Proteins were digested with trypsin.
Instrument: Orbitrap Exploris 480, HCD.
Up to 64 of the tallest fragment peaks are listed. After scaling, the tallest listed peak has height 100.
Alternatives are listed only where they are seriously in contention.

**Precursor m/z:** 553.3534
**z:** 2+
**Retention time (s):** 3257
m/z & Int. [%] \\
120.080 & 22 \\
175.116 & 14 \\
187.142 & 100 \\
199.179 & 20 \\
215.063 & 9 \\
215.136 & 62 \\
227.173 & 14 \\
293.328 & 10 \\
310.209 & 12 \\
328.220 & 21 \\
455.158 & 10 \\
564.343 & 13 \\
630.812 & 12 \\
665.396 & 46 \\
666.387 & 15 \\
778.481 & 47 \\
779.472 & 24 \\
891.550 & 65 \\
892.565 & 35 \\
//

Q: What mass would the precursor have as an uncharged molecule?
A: It comes to 1104.692 Da, via (m/z − 1.00728) × 2.

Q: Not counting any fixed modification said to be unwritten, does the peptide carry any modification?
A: None to report.

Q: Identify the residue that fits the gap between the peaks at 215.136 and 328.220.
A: The residue mass of leucine or isoleucine (L/I) is 113.084, which matches the gap of 113.084.

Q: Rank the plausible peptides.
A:
1) TLLLTLLYR [firm, 99%]

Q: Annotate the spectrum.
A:
- 187.14: a2
- 891.55: y7
- 215.14: b2
- 778.48: y6
- 665.40: y5
- 328.22: b3
- 199.18: LL-CO internal
- 227.17: LL internal
- 175.12: y1
- 564.34: y4
- 310.21: b3-H2O

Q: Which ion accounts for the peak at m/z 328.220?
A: Peak m/z 328.220 -> b3: the first 3 residues (TLL), charge 1+.